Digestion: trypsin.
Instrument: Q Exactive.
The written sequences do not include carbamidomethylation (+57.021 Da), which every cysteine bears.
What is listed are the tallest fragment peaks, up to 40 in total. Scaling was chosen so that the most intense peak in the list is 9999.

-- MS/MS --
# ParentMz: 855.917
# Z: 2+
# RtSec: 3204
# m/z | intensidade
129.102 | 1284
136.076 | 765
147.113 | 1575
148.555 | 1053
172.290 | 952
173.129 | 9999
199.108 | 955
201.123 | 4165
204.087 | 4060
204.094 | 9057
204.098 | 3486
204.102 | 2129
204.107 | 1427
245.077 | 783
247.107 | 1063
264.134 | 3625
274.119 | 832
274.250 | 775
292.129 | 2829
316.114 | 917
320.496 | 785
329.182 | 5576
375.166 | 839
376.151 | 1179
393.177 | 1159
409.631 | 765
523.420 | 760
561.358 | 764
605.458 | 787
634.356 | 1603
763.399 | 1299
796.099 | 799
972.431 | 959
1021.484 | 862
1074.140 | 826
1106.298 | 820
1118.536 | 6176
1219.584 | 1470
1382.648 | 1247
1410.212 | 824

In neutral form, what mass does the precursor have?
M = (m/z − 1.00728) × 2 = 1709.819 Da.

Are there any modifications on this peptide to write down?
The answer is no.

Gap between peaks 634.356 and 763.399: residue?
Spacing 129.043 -> glutamate (E), residue mass 129.043.

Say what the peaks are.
{"129.10": "y1-H2O", "136.08": "imm(Y)", "147.11": "y1", "173.13": "a2", "199.11": "internal-TP", "201.12": "b2", "264.13": "internal-QY-CO", "292.13": "internal-QY", "316.11": "internal-EEG", "329.18": "b3", "375.17": "internal-QYT-H2O", "393.18": "internal-QYT", "634.36": "y6", "763.40": "y7", "1021.48": "y9", "1118.54": "y10", "1219.58": "y11", "1382.65": "y12"}

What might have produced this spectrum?
TVQYTPEEEGPYAVK
Reliability: 99%
Other candidates: none in contention

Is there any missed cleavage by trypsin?
There are none.